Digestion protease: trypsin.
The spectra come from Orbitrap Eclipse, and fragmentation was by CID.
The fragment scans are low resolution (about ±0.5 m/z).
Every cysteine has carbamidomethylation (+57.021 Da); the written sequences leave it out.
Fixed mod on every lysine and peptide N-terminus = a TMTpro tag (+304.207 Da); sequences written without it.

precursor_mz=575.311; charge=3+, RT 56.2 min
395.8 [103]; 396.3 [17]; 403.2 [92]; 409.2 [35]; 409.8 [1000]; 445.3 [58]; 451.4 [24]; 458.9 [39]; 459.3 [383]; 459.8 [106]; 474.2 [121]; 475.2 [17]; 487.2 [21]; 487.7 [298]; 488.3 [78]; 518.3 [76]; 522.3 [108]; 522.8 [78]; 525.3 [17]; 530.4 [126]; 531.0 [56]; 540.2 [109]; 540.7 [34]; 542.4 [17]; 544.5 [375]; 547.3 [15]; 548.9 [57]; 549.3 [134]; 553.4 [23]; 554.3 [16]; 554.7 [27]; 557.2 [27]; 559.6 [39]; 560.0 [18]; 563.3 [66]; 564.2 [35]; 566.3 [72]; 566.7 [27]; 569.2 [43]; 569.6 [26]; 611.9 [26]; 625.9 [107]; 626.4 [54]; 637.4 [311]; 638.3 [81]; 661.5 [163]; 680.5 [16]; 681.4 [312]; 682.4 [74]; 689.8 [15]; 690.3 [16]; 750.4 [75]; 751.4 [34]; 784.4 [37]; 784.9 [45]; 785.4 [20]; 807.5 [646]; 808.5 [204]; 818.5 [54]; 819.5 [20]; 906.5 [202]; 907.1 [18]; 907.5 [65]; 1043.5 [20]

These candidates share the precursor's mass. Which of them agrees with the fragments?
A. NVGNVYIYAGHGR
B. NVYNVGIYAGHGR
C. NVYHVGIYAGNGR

(C)

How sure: 0.99
Fragment assignments: 403.2 y4+ | 409.8 b4++ | 459.3 b5++ | 474.2 y5+ | 475.2 y5+ M+1 | 487.7 b6++ | 518.3 b2+ | 522.3 y10++ | 544.5 b7++ | 625.9 b8++ | 637.4 y6+ | 638.3 y6+ M+1 | 661.5 b9++ | 681.4 b3+ | 682.4 b3+ M+1 | 750.4 y7+ | 751.4 y7+ M+1 | 807.5 y8+ | 808.5 y8+ M+1 | 818.5 b4+ | 819.5 b4+ M+1 | 906.5 y9+